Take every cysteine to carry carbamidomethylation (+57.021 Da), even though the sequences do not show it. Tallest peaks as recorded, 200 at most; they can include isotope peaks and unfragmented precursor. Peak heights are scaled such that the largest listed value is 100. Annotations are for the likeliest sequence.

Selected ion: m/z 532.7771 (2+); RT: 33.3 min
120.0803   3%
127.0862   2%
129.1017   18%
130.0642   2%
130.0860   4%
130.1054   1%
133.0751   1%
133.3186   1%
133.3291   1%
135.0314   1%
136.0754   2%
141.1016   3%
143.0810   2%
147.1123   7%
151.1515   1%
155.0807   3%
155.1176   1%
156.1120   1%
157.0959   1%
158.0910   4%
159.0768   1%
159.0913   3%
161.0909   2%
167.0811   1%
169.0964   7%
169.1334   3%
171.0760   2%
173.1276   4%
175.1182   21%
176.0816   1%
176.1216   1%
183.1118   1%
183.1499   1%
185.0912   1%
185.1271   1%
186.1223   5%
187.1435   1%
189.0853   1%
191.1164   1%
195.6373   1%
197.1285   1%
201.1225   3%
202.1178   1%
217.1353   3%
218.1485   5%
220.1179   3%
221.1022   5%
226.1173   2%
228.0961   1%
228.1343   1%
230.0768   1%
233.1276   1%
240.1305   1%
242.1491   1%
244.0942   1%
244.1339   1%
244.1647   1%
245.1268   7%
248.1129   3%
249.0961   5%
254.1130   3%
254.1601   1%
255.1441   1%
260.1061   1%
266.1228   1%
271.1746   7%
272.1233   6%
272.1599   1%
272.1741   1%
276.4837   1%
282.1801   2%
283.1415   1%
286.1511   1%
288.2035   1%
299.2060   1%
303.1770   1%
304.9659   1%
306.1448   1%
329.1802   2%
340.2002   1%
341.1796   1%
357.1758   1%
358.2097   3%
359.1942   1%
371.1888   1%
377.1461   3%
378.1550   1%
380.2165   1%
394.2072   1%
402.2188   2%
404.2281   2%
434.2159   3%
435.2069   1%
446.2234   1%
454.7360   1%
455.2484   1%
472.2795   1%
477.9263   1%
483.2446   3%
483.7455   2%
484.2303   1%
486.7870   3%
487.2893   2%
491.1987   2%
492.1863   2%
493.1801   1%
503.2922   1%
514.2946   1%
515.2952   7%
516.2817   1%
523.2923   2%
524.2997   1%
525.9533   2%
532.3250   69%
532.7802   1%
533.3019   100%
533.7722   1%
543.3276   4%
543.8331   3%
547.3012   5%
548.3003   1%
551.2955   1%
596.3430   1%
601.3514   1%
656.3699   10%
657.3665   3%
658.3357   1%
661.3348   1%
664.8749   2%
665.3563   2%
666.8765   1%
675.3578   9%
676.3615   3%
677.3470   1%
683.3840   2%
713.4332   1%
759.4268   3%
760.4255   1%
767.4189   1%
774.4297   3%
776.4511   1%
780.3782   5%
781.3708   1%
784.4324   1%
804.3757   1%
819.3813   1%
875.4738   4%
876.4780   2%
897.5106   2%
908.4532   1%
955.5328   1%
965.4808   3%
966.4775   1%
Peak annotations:
147.11: y1 +K
218.15: y2 +A
404.23: y3 +W
551.30: y4 +F
780.38: y6 +DN
908.45: y7 +K
454.74: y7^2+
965.48: y8 +G
483.24: y8^2+
157.10: b2 +VG
661.33: b6
130.09: y1-NH3
201.12: y2-NH3
446.22: y7-NH3^2+
129.10: a2
532.78: p^2+
377.15: internal DNF
120.08: imm. F
159.09: imm. W
130.11: a2 iso1
483.75: y8^2+ iso1
966.48: y8 iso1
Suggested sequence: VGKDNFWAK
Est. probability: 99%
Not ruled out: nothing close
Modifications: none | Molecular formula: C50H73N13O13 | Calculated mass: 1063.5451 Da | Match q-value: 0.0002 | Source protein: Drebrin-like protein (Dbnl, Q62418) | Location: 174-182 | Order taken from the database: D4-N5

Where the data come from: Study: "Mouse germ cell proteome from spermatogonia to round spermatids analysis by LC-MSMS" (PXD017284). The sample is from Mus musculus. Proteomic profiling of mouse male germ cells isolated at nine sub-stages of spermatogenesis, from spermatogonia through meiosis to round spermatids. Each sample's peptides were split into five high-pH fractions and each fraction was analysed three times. Sample conditions: material: male germ cells; fraction: fraction 4. Digestion protease: trypsin. The instrument in this experiment was Q Exactive HF; ions were fragmented by HCD.